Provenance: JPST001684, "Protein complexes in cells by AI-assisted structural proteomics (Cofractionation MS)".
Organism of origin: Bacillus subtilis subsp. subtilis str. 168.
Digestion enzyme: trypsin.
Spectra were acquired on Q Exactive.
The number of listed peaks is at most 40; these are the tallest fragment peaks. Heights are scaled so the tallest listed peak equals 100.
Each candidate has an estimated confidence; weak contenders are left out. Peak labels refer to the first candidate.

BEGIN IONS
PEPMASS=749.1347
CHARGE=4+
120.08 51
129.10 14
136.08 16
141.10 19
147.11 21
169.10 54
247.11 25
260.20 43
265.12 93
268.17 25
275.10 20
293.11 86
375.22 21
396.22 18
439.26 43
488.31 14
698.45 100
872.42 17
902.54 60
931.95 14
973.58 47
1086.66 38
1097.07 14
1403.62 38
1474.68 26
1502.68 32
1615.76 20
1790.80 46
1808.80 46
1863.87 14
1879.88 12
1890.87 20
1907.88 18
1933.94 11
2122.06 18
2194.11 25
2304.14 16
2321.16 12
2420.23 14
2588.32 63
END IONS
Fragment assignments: 120.08: immonium F, 129.10: y1-H2O, 136.08: immonium Y, 141.10: int(PA-CO), 147.11: y1, 169.10: int(PA), 260.20: y2, 265.12: a2, 268.17: int(PAV), 275.10: b2-H2O, 293.11: b2, 375.22: y3, 396.22: int(PAVQ), 439.26: int(PLID), 488.31: y4, 698.45: y6, 902.54: y8, 973.58: y9, 1086.66: y10, 1097.07: y21++, 1790.80: b17-H2O, 1808.80: b17, 1879.88: a18, 1907.88: b18, 2122.06: y20, 2304.14: y22-NH3, 2321.16: y22, 2420.23: y23, 2588.32: y25
Rank 1: EYIPAVQAGLEDALENGVLAGFPLIDIK with a calcium ion in place of two protons (+37.947 Da) (unlocalised)
Certainty: highly likely, 90%
From protein: Elongation factor G (fusA, P80868)
Location: 535-562
Taxon: Bacillus subtilis
Observed mass: 2992.510 Da